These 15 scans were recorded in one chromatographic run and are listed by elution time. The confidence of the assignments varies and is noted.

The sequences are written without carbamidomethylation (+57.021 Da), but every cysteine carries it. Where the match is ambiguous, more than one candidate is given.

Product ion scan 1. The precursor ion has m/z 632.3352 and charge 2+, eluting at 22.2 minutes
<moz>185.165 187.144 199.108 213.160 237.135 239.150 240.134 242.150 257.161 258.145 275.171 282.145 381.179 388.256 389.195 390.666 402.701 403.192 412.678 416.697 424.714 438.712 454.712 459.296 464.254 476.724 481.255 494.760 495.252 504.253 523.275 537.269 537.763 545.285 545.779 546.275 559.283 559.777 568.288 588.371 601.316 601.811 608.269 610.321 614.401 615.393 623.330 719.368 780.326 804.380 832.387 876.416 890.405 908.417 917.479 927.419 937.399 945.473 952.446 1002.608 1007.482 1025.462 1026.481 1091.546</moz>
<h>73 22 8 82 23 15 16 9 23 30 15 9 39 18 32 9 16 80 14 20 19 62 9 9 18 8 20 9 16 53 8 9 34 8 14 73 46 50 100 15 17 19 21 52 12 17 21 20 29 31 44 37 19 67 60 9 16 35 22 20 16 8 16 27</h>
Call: VLVPTQEAIQK + a calcium ion in place of two protons (+37.947 Da) (site open) 90%
Peak annotations:
m/z 213.160: b2
m/z 185.165: a2
m/z 876.416: b8
m/z 258.145: y2-NH3
m/z 257.161: y2-H2O
m/z 952.446: y8
m/z 623.330: precursor-H2O^2
m/z 608.269: y5-H2O
m/z 388.256: y3
m/z 275.171: y2
m/z 459.296: y4
m/z 476.724: y8^2

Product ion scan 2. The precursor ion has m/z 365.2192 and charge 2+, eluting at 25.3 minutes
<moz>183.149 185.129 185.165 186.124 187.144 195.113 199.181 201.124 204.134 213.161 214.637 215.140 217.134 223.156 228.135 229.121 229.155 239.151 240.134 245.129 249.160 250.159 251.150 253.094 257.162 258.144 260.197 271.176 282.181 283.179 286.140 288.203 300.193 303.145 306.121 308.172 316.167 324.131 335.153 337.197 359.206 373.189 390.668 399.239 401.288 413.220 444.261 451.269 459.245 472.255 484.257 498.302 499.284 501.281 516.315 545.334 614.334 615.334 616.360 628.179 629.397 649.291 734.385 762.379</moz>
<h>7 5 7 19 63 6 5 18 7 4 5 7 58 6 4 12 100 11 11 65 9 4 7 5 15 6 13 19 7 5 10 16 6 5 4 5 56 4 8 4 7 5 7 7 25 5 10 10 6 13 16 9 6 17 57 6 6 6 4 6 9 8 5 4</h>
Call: GKPFAPL 85%
Calculated monoisotopic mass: 728.4221 Da
Peak annotations:
m/z 229.155: y2
m/z 186.124: b2
m/z 501.281: b5
m/z 484.257: b5-NH3
m/z 282.181: y3-H2O
m/z 300.193: y3
m/z 283.179: b3
m/z 413.220: b4-NH3

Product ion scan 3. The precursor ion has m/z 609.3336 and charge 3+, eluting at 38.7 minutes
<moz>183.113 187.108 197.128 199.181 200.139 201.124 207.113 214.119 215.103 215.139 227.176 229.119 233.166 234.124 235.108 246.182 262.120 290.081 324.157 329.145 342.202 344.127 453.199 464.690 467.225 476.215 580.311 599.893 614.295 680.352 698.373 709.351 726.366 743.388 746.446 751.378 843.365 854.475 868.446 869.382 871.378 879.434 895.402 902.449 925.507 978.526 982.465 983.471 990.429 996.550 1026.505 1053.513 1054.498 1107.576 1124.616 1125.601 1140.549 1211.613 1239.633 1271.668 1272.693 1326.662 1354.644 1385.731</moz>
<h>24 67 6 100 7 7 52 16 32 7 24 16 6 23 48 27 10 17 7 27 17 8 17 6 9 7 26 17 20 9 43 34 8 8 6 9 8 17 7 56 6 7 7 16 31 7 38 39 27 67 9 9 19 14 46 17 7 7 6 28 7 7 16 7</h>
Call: LLDVNFQAARPPEEVK 99%
Calculated monoisotopic mass: 1824.9734 Da
Peak annotations:
m/z 199.181: a2
m/z 996.550: y9
m/z 1124.616: y10
m/z 698.373: y6
m/z 925.507: y8
m/z 1271.668: y11
m/z 329.145: int(DVN)
m/z 246.182: y2
m/z 227.176: b2
m/z 854.475: y7
m/z 453.199: int(PPEE)
m/z 342.202: b3
m/z 1107.576: y10-NH3
m/z 680.352: y6-H2O
m/z 324.157: int(PPE)
m/z 978.526: y9-H2O
m/z 1385.731: y12
m/z 476.215: int(DVNF)

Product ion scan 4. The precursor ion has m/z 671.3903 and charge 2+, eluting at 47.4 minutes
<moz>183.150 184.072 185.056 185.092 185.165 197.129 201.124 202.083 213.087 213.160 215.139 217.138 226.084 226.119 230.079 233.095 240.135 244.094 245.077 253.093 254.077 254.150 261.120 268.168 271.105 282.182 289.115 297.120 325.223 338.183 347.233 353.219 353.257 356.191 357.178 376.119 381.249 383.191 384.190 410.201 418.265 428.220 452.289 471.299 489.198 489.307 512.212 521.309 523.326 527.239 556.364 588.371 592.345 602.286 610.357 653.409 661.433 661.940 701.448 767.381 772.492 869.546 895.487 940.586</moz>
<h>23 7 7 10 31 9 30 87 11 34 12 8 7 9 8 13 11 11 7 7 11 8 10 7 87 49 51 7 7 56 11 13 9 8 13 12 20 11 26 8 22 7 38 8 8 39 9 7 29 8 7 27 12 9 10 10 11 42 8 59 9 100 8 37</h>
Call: SNSLAPAIVAASIK 99%
Calculated monoisotopic mass: 1340.7664 Da
Peak annotations:
m/z 869.546: y9
m/z 202.083: b2
m/z 271.105: b3-H2O
m/z 289.115: b3
m/z 282.182: int(LAP)
m/z 489.307: y5
m/z 452.289: int(PAIVA)
m/z 940.586: y10
m/z 213.160: int(IV)
m/z 185.165: int(IV-CO)
m/z 201.124: int(SL)
m/z 523.326: int(PAIVAA)
m/z 588.371: y6
m/z 384.190: b4-H2O
m/z 418.265: y4
m/z 381.249: int(PAIV)
m/z 353.219: int(LAPA)
m/z 347.233: y3
m/z 240.135: int(APA)
m/z 261.120: a3
m/z 772.492: y8
m/z 701.448: y7
m/z 471.299: y5-H2O
m/z 184.072: b2-H2O
m/z 185.056: b2-NH3

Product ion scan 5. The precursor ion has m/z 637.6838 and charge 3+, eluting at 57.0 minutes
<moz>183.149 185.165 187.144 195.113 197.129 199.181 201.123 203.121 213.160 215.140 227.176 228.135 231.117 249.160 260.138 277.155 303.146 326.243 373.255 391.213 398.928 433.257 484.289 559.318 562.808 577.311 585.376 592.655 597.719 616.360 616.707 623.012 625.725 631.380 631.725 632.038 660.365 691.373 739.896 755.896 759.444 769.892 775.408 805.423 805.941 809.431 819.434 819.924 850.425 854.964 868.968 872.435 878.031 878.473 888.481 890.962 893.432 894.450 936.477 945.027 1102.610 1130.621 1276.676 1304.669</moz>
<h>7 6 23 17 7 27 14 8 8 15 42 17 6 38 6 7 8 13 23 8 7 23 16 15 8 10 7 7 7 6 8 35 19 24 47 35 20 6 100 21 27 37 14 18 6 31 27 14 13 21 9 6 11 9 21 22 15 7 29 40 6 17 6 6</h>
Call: LYRPGTSILEVTGEVVR with a sodium ion in place of a proton (+21.982 Da) (unlocalised) 90%
Peak annotations:
m/z 739.896: y14^2
m/z 249.160: a2
m/z 769.892: b14^2
m/z 809.431: y15-NH3^2
m/z 819.434: b15^2
m/z 759.444: y7
m/z 373.255: y3
m/z 433.257: b3
m/z 890.962: y16-NH3^2
m/z 888.481: b8
m/z 660.365: y6
m/z 484.289: y4-H2O
m/z 893.432: y8-NH3
m/z 559.318: y5
m/z 775.408: b7
m/z 868.968: b16^2
m/z 277.155: b2
m/z 691.373: y13^2

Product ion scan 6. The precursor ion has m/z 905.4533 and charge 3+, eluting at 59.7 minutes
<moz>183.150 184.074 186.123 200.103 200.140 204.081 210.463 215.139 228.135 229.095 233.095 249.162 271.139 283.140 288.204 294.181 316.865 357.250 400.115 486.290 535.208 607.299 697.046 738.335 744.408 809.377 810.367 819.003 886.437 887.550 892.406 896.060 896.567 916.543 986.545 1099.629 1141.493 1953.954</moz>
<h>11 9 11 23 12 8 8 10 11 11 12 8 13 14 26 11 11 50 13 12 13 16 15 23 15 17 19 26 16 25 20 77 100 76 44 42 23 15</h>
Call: AQAAHQMATCAMNNILAQMNGKPLK picked at isotope +2 85%
Calculated monoisotopic mass: 2711.3128 Da
Peak annotations:
m/z 357.250: y3
m/z 986.545: y9
m/z 1099.629: y10
m/z 200.103: b2
m/z 1141.493: b11
m/z 738.335: b7
m/z 892.406: b9-H2O
m/z 809.377: b8
m/z 607.299: b6
m/z 271.139: b3

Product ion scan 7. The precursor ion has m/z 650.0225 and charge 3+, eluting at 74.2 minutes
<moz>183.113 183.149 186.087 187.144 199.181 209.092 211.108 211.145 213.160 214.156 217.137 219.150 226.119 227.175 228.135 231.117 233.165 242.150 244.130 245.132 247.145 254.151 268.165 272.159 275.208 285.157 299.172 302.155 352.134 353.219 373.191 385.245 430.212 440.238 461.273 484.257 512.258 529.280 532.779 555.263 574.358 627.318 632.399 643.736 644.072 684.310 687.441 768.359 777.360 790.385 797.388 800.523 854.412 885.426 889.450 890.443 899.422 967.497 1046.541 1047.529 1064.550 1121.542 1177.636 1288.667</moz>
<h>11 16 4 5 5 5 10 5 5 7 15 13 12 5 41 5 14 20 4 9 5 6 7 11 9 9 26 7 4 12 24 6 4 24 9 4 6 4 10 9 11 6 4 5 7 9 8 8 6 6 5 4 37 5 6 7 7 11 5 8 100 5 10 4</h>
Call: none found

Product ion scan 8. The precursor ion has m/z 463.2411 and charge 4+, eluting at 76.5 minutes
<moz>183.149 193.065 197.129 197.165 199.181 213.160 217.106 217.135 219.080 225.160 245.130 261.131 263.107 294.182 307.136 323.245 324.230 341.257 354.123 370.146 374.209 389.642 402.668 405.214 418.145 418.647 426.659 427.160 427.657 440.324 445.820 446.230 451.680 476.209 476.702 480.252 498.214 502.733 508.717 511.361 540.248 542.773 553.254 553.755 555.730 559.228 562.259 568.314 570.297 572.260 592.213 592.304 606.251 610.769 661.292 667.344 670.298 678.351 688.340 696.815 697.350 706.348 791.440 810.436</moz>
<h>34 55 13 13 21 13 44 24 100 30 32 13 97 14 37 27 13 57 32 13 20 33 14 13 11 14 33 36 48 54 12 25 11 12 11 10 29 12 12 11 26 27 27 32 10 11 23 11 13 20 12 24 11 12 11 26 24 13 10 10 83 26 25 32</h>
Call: not identified

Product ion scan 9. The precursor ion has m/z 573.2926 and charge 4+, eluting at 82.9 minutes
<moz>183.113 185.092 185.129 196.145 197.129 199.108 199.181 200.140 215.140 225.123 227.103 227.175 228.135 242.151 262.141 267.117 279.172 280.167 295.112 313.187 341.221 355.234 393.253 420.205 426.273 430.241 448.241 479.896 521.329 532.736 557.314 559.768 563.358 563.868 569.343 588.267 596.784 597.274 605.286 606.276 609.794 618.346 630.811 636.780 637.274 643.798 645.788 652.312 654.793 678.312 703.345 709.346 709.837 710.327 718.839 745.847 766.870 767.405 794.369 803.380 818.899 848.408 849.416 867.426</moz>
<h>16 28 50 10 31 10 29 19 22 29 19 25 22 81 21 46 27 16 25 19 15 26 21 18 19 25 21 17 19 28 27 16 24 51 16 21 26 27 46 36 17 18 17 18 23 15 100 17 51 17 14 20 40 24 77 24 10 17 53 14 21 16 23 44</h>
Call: LQLAMPSLPEAVQQQGISVDK and a calcium ion in place of two protons (+37.947 Da), position not fixed by the fragments 40%
Peak annotations:
m/z 242.151: b2
m/z 718.839: y13^2
m/z 867.426: y16^2
m/z 709.837: y13-H2O^2
m/z 225.123: b2-NH3
m/z 557.314: b5
m/z 355.234: b3
m/z 710.327: y13-NH3^2
m/z 448.241: y4
m/z 818.899: y15^2
m/z 262.141: y2
m/z 426.273: b4
m/z 313.187: int(QLA)
m/z 618.346: y6
m/z 766.870: y14-NH3^2

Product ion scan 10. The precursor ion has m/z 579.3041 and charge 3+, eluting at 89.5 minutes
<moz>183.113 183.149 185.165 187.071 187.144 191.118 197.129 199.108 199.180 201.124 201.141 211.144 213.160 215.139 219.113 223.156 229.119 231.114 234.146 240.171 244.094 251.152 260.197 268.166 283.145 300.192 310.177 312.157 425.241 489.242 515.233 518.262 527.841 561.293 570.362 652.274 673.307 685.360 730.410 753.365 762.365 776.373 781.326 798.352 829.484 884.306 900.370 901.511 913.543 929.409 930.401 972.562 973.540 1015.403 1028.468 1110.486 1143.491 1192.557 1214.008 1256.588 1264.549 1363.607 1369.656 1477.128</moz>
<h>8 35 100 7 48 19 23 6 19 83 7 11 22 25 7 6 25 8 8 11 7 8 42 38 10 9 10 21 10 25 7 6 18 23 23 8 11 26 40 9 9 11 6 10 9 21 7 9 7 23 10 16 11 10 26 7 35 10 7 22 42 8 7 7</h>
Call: LVGPLIDVMGSAGEDLK with a sodium ion in place of a proton (+21.982 Da) (unlocalised) 90%
Peak annotations:
m/z 185.165: a2
m/z 260.197: y2
m/z 268.166: int(GPL)
m/z 1143.491: y11
m/z 1028.468: y10
m/z 929.409: y9
m/z 1256.588: y12
m/z 213.160: b2
m/z 798.352: y8
m/z 762.365: y15^2
m/z 753.365: y15-H2O^2
m/z 1369.656: y13
m/z 199.108: y3^2
m/z 781.326: y8-NH3

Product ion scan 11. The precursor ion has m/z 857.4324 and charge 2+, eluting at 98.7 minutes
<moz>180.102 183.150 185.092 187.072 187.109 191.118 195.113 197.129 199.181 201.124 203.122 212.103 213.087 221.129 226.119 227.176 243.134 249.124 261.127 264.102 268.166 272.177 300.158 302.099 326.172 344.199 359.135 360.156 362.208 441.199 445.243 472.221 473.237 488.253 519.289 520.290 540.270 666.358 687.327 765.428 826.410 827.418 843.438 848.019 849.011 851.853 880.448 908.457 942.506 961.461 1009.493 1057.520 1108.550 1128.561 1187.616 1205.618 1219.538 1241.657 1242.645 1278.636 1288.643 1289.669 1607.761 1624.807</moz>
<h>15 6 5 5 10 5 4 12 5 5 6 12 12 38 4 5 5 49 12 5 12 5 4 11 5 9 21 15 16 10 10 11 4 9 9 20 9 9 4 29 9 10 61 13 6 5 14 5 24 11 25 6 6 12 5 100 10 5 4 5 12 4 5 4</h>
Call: GDWLLADVPPEPFTR picked at isotope +1 90%
Calculated monoisotopic mass: 1711.8570 Da
Peak annotations:
m/z 843.438: y7
m/z 942.506: y8
m/z 359.135: b3
m/z 520.290: y4
m/z 1128.561: y10
m/z 472.221: b4
m/z 827.418: y7-NH3 13C
m/z 826.410: y7-NH3
m/z 1241.657: y11
m/z 300.158: int(LAD)

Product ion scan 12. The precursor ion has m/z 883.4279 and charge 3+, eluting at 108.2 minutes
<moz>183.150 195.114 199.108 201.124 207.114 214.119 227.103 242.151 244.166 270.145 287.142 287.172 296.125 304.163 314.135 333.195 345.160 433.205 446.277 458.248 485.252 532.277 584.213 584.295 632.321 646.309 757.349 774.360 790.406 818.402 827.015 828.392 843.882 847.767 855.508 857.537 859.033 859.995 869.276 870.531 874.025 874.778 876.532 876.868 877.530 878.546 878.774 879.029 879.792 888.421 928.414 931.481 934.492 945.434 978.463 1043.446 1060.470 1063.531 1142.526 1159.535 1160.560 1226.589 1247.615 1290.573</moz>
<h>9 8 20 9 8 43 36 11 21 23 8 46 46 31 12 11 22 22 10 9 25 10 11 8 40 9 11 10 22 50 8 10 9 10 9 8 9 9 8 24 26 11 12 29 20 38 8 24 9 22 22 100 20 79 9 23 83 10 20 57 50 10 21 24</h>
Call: SFIHFWLPESLMVDGNQNVEER picked at isotope +1 99%
Calculated monoisotopic mass: 2646.2537 Da
Peak annotations:
m/z 931.481: b7
m/z 1060.470: y9
m/z 945.434: y8
m/z 1159.535: y10
m/z 818.402: b6
m/z 296.125: int(PES-H2O)
m/z 214.119: int(NV)
m/z 632.321: b5
m/z 227.103: int(PE)
m/z 304.163: y2
m/z 485.252: b4
m/z 1290.573: y11
m/z 1043.446: y9-NH3
m/z 888.421: y7
m/z 790.406: a6
m/z 433.205: y3
m/z 928.414: y8-NH3
m/z 199.108: int(PE-CO)
m/z 1142.526: y10-NH3
m/z 314.135: int(PES)
m/z 757.349: y6-NH3
m/z 1226.589: b10-H2O
m/z 532.277: y4
m/z 646.309: y5
m/z 201.124: int(SL)
m/z 584.295: int(IHFW)
m/z 207.114: a2

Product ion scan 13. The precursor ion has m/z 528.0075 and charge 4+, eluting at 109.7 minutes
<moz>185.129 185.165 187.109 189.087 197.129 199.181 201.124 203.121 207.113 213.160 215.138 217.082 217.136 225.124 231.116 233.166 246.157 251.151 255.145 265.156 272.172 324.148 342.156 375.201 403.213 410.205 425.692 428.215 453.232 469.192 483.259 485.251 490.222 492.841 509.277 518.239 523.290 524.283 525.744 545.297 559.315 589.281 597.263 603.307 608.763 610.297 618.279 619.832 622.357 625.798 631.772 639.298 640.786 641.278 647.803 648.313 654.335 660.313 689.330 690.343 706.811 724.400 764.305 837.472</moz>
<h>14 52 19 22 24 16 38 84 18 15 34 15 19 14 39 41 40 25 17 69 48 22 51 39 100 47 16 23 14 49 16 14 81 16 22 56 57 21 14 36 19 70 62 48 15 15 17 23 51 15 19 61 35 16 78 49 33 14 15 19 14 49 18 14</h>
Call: LHYALVDEVDSILIDEAR plus a calcium ion in place of two protons (+37.947 Da), site not determined 90%
Peak annotations:
m/z 490.222: y4
m/z 597.263: b10^2
m/z 603.307: y5
m/z 246.157: y2
m/z 375.201: y3
m/z 640.786: b11^2
m/z 251.151: b2
m/z 631.772: b11-H2O^2
m/z 425.692: b7^2
m/z 706.811: y12^2
m/z 485.251: b4

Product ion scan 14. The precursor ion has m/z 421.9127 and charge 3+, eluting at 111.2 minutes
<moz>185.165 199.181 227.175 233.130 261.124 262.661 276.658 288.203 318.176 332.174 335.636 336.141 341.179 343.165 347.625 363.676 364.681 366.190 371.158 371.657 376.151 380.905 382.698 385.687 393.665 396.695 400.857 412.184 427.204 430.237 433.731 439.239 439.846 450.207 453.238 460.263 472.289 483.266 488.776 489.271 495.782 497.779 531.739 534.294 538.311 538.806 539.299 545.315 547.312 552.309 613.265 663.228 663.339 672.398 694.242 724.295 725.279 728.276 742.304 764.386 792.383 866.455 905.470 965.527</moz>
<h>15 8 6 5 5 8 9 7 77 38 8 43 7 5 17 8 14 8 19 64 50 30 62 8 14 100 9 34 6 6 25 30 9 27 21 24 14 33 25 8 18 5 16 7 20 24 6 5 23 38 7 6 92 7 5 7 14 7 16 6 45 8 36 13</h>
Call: GLVLIEELLVK, carrying a calcium ion in place of two protons (+37.947 Da) at an undetermined site 55%
Peak annotations:
m/z 663.339: b6
m/z 792.383: b7
m/z 905.470: b8
m/z 488.776: y8-H2O^2
m/z 538.806: y9-NH3^2
m/z 547.312: y9^2
m/z 538.311: y9-H2O^2
m/z 489.271: y8-NH3^2
m/z 764.386: a7
m/z 497.779: y8^2

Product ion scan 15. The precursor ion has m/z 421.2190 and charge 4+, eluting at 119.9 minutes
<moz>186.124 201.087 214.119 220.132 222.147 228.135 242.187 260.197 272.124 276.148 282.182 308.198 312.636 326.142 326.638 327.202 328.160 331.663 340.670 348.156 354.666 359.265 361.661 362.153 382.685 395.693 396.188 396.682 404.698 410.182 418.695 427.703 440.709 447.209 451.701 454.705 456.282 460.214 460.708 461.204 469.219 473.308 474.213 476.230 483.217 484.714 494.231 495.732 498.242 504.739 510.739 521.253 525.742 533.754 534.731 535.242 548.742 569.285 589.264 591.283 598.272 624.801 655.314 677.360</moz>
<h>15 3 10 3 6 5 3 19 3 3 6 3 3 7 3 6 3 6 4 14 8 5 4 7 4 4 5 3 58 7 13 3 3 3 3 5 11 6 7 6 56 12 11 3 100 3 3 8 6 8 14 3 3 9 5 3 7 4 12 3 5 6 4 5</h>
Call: GAEAALTALEMINVLK plus a calcium ion in place of two protons (+37.947 Da), site not determined 40%
Peak annotations:
m/z 260.197: y2
m/z 473.308: y4
m/z 456.282: y4-NH3
m/z 359.265: y3
m/z 677.360: y12^2
m/z 242.187: y2-H2O

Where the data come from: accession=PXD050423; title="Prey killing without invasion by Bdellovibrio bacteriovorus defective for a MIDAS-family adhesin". Proteomics of empty E. coli prey bdelloplasts left after predation by a Bdellovibrio bacteriovorus mutant lacking the MIDAS adhesin gene bd0875. The aim was to show that predator proteins secreted during failed invasion remain in the dead prey. A single enriched sample was analysed. Recorded for this sample: organism: Escherichia coli prey with Bdellovibrio bacteriovorus predator; strain: B. bacteriovorus HD100 Δbd0875 on E. coli S17-1; material: empty bdelloplasts enriched by Percoll gradient; genotype: predator deletion of bd0875 (MIDAS adhesin). The proteins were cleaved with trypsin. These are HCD spectra acquired on Q Exactive.